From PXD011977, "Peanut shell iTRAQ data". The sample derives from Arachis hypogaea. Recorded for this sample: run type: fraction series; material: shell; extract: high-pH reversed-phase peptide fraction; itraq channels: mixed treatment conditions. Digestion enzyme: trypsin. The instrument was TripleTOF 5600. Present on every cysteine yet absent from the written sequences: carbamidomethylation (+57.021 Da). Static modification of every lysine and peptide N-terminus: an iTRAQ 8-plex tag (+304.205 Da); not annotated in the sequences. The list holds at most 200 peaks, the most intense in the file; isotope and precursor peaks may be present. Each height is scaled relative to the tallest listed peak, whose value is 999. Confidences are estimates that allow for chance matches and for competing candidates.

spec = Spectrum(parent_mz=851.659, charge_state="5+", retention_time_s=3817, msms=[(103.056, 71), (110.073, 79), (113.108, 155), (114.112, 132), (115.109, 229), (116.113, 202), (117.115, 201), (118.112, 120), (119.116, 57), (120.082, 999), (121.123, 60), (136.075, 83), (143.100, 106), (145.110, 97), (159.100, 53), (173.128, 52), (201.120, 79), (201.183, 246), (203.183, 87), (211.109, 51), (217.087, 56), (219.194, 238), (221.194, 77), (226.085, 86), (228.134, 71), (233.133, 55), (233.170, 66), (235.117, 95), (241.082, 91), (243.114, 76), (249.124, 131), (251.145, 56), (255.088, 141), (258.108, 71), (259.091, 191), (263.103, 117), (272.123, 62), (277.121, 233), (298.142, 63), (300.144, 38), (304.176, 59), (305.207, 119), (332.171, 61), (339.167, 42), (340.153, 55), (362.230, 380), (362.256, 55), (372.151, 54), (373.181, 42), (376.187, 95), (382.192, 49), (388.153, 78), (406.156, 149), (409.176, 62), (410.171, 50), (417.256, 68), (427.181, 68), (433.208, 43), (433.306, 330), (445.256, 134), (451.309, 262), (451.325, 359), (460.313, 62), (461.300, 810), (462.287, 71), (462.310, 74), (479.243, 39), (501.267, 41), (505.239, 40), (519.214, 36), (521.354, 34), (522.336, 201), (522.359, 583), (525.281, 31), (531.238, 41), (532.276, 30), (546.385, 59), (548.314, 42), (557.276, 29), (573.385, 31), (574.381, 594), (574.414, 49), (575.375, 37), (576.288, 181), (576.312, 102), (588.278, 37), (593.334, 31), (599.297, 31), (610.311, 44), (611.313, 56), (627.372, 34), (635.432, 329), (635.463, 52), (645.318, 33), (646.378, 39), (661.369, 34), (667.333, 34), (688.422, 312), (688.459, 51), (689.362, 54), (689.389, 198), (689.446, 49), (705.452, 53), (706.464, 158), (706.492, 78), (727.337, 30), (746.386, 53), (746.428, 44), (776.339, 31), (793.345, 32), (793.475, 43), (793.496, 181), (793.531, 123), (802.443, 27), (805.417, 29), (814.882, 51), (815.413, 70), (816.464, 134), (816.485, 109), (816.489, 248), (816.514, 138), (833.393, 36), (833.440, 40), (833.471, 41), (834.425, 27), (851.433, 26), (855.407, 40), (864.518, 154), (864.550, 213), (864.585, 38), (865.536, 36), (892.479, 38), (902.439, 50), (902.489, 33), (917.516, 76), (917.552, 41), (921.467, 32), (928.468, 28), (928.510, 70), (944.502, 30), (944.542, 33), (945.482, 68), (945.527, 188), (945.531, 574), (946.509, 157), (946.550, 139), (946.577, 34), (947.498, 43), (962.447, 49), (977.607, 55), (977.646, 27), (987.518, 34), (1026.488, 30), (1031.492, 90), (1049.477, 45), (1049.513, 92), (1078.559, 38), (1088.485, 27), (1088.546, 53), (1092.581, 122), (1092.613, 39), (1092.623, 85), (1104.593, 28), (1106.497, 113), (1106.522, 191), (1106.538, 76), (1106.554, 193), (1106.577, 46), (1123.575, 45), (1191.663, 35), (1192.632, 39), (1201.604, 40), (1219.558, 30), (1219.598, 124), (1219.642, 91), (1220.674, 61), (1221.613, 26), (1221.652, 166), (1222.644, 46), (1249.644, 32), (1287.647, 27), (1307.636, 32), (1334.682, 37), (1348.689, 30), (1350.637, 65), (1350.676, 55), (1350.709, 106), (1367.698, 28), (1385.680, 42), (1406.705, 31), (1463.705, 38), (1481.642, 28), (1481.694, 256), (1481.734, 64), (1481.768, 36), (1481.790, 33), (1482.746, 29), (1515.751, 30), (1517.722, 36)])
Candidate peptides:
1. GVINQEFEEVSIPPHLMIGSSEGLFDFIASALAK (90%)
Modified residues: only the fixed ones
Molecular formula: C180[13C]14H305N45[15N]2O57S
Calculated mass: 4253.2544 Da
Share of listed intensity explained: 43%
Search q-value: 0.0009
Observed mass: 4253.259 Da
Residues the ladder does not order: V10-F27
Peaks accounted for:
451.325 → y1
522.359 → y2
635.432 → y3
706.464 → y4
793.496 → y5
864.550 → y6
977.607 → y7
362.230 → b1
461.300 → b2
574.381 → b3
688.422 → b4
816.489 → b5
945.531 → b6
1092.581 → b7
1221.652 → b8
1350.676 → b9
688.459 → y4-H2O
689.446 → y4-NH3
1350.709 → y23-H2O++
928.510 → b6-NH3
433.306 → a2
546.385 → a3
228.134 → int(IN)
235.117 → int(PH)
241.082 → int(EE-H2O)
258.108 → int(QE)
259.091 → int(EE)
263.103 → int(FD)
332.171 → int(PPH)
372.151 → int(NQE)
376.187 → int(LFD)
406.156 → int(EFE)
410.171 → int(FDF)
433.208 → int(GLFD)
445.256 → int(IPPH)
479.243 → int(PHLM)
519.214 → int(NQEF)
110.073 → immonium H
113.108 → reporter ion
114.112 → reporter ion
115.109 → reporter ion
116.113 → reporter ion
117.115 → reporter ion
118.112 → reporter ion
119.116 → reporter ion
121.123 → reporter ion